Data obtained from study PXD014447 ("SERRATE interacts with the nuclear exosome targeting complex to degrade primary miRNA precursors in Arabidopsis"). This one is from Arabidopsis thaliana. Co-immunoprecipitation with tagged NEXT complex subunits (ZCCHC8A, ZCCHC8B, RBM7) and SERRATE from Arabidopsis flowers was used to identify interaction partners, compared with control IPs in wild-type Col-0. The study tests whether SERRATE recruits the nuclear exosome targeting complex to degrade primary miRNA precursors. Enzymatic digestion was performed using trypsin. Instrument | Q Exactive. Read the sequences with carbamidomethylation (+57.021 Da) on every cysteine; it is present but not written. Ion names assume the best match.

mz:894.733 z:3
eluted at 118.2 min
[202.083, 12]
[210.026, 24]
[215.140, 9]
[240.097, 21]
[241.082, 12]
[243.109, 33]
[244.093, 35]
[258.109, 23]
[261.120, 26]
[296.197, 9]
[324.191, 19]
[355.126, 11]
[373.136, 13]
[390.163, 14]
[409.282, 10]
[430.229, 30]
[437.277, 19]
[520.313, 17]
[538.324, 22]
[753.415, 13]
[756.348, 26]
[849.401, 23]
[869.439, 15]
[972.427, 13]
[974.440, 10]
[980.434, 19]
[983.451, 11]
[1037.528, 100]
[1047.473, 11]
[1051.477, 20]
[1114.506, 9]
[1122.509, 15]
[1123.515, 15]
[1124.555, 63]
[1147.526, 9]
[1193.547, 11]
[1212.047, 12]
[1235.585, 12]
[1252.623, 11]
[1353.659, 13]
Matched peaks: y2-NH3 = 244.09, y2-H2O = 243.11, y2 = 261.12, b7 = 849.40, b9 = 1051.48, b8 = 980.43, b10 M+1 = 1123.52, b10 = 1122.51, y3 = 390.16, y3-NH3 = 373.14, b11 = 1193.55, b19++ = 1047.47, b18-NH3++ = 974.44
Ranking:
1) SEKFDELMAAANEEKEAAEAQEQN [0.90]
Modifications: none
Molecular formula: C110H172N30O46S
Monoisotopic mass: 2681.1763 Da
Cleavages seen: 8 of 23
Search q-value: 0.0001
Protein: Alba DNA/RNA-binding protein (IRP5, Q9LP53)